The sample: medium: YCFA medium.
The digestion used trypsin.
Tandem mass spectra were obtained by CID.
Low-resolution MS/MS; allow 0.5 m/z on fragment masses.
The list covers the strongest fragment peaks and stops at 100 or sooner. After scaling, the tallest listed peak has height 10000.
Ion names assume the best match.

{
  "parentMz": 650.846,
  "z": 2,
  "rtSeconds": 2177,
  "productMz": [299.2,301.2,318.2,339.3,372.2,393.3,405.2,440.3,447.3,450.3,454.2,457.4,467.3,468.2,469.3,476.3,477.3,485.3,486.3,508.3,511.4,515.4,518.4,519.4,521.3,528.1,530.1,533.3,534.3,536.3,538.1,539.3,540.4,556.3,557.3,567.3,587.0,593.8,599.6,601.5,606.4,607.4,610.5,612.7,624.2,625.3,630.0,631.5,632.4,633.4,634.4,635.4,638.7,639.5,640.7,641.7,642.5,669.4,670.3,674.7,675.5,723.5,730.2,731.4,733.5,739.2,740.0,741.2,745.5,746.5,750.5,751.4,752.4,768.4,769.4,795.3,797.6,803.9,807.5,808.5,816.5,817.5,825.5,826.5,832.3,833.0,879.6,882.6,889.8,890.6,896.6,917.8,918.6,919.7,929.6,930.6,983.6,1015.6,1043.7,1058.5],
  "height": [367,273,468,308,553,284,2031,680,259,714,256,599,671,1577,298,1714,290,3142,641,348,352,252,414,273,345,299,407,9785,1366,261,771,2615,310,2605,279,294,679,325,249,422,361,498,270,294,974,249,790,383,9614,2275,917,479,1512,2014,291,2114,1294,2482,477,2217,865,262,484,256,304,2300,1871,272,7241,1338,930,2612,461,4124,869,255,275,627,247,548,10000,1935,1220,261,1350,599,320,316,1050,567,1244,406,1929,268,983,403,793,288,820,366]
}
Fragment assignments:
| m/z | ion |
|---|---|
| 318.2 | y4 |
| 405.2 | y5 +S |
| 476.3 | y6 +A |
| 533.3 | y7 +G |
| 632.4 | y8 +V |
| 745.5 | y9 +I |
| 816.5 | y10 +A |
| 929.6 | y11 +L |
| 1043.7 | y12 +N |
| 372.2 | b4 |
| 485.3 | b5 +L |
| 556.3 | b6 +A |
| 669.4 | b7 +I |
| 768.4 | b8 +V |
| 825.5 | b9 +G |
| 896.6 | b10 +A |
| 983.6 | b11 +S |
| 301.2 | y4-NH3 |
| 515.4 | y7-H2O |
| 467.3 | b5-H2O |
| 468.2 | b5-NH3 |
| 539.3 | b6-NH3 |
| 750.5 | b8-H2O |
| 751.4 | b8-NH3 |
| 807.5 | b9-H2O |
| 808.5 | b9-NH3 |
| 879.6 | b10-NH3 |
| 641.7 | precursor-H2O 2+ |
| 469.3 | b5-NH3 iso1 |
| 477.3 | y6 iso1 |
| 486.3 | b5 iso1 |
| 534.3 | y7 iso1 |
| 540.4 | b6-NH3 iso1 |
| 557.3 | b6 iso1 |
| 633.4 | y8 iso1 |
| 670.3 | b7 iso1 |
| 746.5 | y9 iso1 |
| 752.4 | b8-NH3 iso1 |
| 769.4 | b8 iso1 |
| 817.5 | y10 iso1 |
| 826.5 | b9 iso1 |
| 930.6 | y11 iso1 |
Best match: AGENLAIVGASGGGK
Confidence: 99%
Elemental formula: C54H93N17O20
Source protein: ATP-binding cassette, subfamily B (SAMN02745229_02420, A0A1M5ZM49)
Residues the ladder does not order: A1-E3, G12-K15